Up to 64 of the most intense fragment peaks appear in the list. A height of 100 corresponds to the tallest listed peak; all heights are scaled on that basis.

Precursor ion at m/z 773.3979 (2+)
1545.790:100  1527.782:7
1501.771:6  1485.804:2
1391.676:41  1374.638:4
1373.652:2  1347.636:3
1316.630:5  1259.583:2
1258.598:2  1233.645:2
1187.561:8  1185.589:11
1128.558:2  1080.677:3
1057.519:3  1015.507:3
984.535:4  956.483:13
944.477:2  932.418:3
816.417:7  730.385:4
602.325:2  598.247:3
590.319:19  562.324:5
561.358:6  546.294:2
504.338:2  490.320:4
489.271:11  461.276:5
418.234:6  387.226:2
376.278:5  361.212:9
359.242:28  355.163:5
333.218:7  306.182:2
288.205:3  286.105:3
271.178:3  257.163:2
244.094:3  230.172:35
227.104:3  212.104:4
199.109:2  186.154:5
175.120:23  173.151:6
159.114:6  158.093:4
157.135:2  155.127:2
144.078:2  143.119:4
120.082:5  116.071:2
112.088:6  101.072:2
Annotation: y1 = 175.12; y2 = 288.21; y3 = 359.24; y6 = 602.33; y7 = 730.39; y9 = 956.48; y10 = 1057.52; y11 = 1128.56; y12 = 1185.59; b1 = 361.21; b2 = 418.23; b3 = 489.27; b4 = 590.32; b6 = 816.42; b7 = 944.48; b8 = 1015.51; b10 = 1187.56; b11 = 1258.60; y1-NH3 = 158.09; y2-NH3 = 271.18; a1 = 333.22; a3 = 461.28; a4 = 562.32; precursor = 1545.79; internal AGD = 244.09; internal PEQ = 355.16; internal PEQAGD = 598.25; immonium Q = 101.07; immonium R-NH3 = 112.09; tag ion = 230.17
Peptide matches:
- (+229.16)-MGATPEQAGDAIR, probability 99%
Modifications: a TMT 6/10/11-plex tag on the N-terminus
Formula: C61[13C]4H109N18[15N]O22S
Precursor mass error: -0.5 ppm
Share of listed intensity explained: 69%
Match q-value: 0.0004
Protein: 2-Oxopent-4-enoate hydratase (mhpD2, Q0KFC6)

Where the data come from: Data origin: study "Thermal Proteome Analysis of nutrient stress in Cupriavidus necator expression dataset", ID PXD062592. Organism of origin: Cupriavidus necator H16. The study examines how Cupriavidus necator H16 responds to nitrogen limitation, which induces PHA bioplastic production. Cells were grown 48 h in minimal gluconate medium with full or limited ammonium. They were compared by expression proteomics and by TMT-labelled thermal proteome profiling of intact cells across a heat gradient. Sample conditions: strain: H16; material: cells. Protease used: trypsin. What were the spectra measured on? Q Exactive. Charge deconvolution was applied to those fragments whose charge was readable.